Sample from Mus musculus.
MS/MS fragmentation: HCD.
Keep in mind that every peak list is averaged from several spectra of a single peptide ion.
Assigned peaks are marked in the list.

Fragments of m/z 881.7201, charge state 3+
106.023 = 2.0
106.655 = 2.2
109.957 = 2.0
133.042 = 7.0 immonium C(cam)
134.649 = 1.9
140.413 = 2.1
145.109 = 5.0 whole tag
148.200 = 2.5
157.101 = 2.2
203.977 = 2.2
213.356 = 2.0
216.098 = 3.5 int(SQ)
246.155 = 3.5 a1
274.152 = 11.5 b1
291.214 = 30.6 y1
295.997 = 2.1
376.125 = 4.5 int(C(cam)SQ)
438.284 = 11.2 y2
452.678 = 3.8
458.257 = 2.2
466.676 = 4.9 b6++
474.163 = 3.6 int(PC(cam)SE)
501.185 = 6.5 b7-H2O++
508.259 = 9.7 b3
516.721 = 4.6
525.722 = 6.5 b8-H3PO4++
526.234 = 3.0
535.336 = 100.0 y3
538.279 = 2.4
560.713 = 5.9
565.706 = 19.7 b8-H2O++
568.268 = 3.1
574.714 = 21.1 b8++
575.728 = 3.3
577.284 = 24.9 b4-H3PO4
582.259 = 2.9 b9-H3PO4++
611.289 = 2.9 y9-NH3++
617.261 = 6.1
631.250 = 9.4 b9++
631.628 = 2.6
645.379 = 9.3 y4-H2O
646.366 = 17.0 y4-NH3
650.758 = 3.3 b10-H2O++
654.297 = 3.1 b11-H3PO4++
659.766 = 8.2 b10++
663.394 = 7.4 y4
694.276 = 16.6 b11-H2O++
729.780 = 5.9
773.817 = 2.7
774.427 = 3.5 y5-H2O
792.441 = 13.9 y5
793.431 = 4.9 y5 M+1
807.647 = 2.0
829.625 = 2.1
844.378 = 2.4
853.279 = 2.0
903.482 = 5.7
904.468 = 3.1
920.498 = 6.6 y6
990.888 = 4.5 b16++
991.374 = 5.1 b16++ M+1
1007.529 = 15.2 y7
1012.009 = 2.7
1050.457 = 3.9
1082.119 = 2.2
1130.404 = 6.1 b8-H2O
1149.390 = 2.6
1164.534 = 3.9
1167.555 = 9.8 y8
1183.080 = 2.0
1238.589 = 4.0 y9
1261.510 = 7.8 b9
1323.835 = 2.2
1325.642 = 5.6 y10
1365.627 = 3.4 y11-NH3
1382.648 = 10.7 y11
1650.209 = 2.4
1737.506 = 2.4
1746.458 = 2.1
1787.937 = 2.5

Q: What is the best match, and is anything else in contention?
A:
  (itraq4)-EPHS(ph)PC(cam)SELGSAC(cam)SQEQPFK(itraq4) (0.98)

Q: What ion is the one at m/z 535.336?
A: It is y3 at m/z 535.336: the last 3 residues (PFK), charge 1+.

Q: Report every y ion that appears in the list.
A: y1, y2, y3, y4, y5, y6, y7, y8, y9, y10 and y11.

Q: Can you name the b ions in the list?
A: b1, b3, b6, b8, b9, b10 and b16.

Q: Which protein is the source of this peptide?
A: ETS translocation variant 1 (Etv1, P41164), residues 91 to 110.